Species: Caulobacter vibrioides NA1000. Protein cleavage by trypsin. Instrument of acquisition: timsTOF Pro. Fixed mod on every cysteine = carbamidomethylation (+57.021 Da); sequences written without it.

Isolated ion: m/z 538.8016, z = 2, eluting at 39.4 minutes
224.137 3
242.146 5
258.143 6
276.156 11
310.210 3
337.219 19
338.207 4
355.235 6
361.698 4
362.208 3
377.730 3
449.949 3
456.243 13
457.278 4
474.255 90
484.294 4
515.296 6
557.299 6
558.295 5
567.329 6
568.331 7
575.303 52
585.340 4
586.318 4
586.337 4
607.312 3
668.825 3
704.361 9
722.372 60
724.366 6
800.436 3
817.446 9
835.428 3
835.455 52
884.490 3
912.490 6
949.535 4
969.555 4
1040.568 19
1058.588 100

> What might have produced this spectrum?
QLLFTPTEK (prob. 0.99)

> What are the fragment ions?
y2 at 276.156; y4 at 474.255; y5 at 575.303; y6 at 722.372; y7 at 835.455; b3 at 355.235; y2-H2O at 258.143; y4-H2O at 456.243; y6-H2O at 704.361; y7-H2O at 817.446; b2-H2O at 224.137; b3-H2O at 337.219; b3-NH3 at 338.207; b4-H2O at 484.294; b5-H2O at 585.340; b5-NH3 at 586.318; b8-H2O at 912.490; internal-LFT at 362.208

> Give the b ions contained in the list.
b3.

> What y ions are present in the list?
y2, y4, y5, y6 and y7.

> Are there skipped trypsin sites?
No site was missed.

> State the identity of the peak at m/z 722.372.
mz=722.372; ion=y6; description=the last 6 residues (FTPTEK), charge 1+